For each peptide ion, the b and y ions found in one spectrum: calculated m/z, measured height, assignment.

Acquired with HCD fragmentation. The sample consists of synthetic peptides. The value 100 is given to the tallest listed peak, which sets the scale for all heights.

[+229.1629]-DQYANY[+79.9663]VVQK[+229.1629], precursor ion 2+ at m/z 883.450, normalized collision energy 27
345.197 100 b1
376.276 98 y1
473.256 57 b2
504.334 61 y2
603.403 37 y3
636.319 52 b3
702.471 15 y4
707.356 34 b4
821.399 17 b5
945.501 9 y5
1059.544 19 y6
1064.429 14 b6
1130.581 26 y7
1163.497 14 b7
1262.566 16 b8
1293.644 16 y8
1390.624 16 b9
1421.703 4 y9

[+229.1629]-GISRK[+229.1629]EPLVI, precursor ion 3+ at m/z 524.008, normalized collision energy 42
132.102 40 y1
231.170 60 y2
287.192 24 b1
322.208 32 b4++
400.276 80 b2
441.307 16 y4
487.308 100 b3
500.837 8 b5++
542.358 20 y7++
565.358 32 b6++
570.350 20 y5
585.874 8 y8++
613.885 32 b7++
643.409 44 b4
670.427 40 b8++

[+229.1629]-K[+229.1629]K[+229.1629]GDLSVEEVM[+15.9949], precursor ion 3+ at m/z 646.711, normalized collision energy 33
166.053 100 y1
265.122 31 y2
472.847 1 b2++
558.871 29 b4++
615.413 3 b5++
658.929 12 b6++
708.463 9 b7++
772.984 23 b8++
837.506 54 b9++
887.040 10 b10++

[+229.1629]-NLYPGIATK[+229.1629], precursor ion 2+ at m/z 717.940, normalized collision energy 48
344.213 100 b1
376.276 16 y1
457.297 39 b2
477.323 13 y2
548.361 12 y3
620.361 11 b3
661.445 2 y4
718.466 3 y5
774.435 3 b5
815.519 9 y6

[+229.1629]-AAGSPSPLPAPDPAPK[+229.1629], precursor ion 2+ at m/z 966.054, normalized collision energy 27
301.207 4 b1
372.244 5 b2
376.276 1 y1
429.266 3 b3
473.328 44 y2
511.298 2 y8++
516.298 20 b4
544.366 2 y3
616.366 2 y10++
641.418 100 y4
700.383 12 b6
708.408 6 y12++
751.924 1 y13++
815.954 1 y15++
853.498 12 y6
910.520 23 b8
924.535 1 y7
1021.588 14 y8
1078.609 9 b10
1231.725 3 y10
1290.689 31 b12
1415.810 4 y12
1458.779 5 b14

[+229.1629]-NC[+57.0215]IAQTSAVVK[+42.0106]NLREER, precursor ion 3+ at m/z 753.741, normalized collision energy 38
175.119 100 y1
304.162 66 y2
344.213 19 b1
433.204 11 y3
504.244 33 b2
543.307 9 y8++
592.841 10 y9++
617.328 43 b3
628.359 7 y10++
671.875 9 y11++
688.365 44 b4
722.395 16 b11++
786.429 15 y13++
816.424 38 b5
821.947 32 y14++
878.489 25 y15++
914.009 13 b14++
917.471 11 b6
958.505 35 y16++
978.530 58 b15++
1004.503 12 b7
1043.052 45 b16++
1075.540 21 b8
1085.606 8 y8
1174.609 14 b9

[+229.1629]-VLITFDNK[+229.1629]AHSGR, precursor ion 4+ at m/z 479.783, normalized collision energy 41
175.119 24 y1
228.619 6 y4++
232.140 4 y2
264.138 1 y5++
319.172 21 y3
329.239 59 b1
333.528 3 y7+++
371.870 1 y8+++
420.893 2 y9+++
442.323 100 b2
442.767 7 y6++
456.231 15 y4
492.270 3 y11+++
499.788 28 y7++
527.268 13 y5
555.407 39 b3
557.302 26 y8++
630.836 18 y9++
656.454 14 b4
681.360 13 y10++
695.429 2 b8++
918.550 2 b6

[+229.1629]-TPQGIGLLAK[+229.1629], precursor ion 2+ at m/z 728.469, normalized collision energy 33
331.218 100 b1
376.276 25 y1
447.313 27 y2
514.837 1 y8++
556.329 8 b3
560.397 21 y3
563.363 43 y9++
613.351 10 b4
673.481 5 y4
726.435 16 b5
730.502 42 y5
783.456 6 b6
843.586 7 y6
896.540 9 b7
900.608 16 y7
1009.624 7 b8
1028.667 2 y8
1080.661 6 b9
1125.719 51 y9

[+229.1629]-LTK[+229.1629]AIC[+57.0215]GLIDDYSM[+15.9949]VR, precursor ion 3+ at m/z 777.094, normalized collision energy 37
175.119 41 y1
274.187 12 y2
343.254 38 b1
401.284 25 b3++
421.223 3 y3
436.802 64 b4++
444.302 7 b2
493.344 64 b5++
573.359 40 b6++
601.870 58 b7++
658.412 69 b8++
671.318 20 y5
714.954 34 b9++
772.468 53 b10++
786.345 12 y6
829.981 100 b11++
872.597 7 b4
901.372 10 y7
911.513 23 b12++
955.029 11 b13++
985.681 6 b5
994.013 5 y15++
1014.456 6 y8
1078.081 7 b15++
1184.562 5 y10
1315.817 4 b8
1344.592 6 y11

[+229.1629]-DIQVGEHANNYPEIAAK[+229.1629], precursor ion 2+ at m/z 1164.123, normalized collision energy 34
345.197 77 b1
376.276 78 y1
447.313 45 y2
458.281 32 b2
518.350 41 y3
586.340 88 b3
597.309 11 b9++
631.434 26 y4
654.331 11 b10++
685.408 38 b4
735.862 20 b11++
742.430 22 b5
848.910 10 b13++
857.529 100 y6
871.472 65 b6
992.029 10 y16++
1008.531 38 b7
1020.593 23 y7
1079.568 16 b8
1134.636 10 y8
1248.679 11 y9
1307.654 12 b10
1319.716 16 y10
1456.775 9 y11
1470.718 14 b11

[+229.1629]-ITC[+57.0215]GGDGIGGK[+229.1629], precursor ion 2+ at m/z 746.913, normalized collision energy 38
343.254 73 b1
376.276 24 y1
433.297 24 y2
444.302 29 b2
490.319 68 y3
603.403 8 y4
604.333 12 b3
660.424 100 y5
718.376 8 b5
775.451 10 y6
832.473 7 y7
833.402 75 b6
889.494 22 y8
890.424 24 b7
1003.508 19 b8
1049.525 17 y9
1060.529 8 b9
1117.551 3 b10
1150.572 39 y10

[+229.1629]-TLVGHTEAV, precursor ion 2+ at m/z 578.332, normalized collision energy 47
118.086 6 y1
189.123 5 y2
331.218 40 b1
369.229 15 b5++
419.753 9 b6++
444.302 60 b2
484.274 1 b7++
543.370 40 b3
600.392 100 b4
737.451 2 b5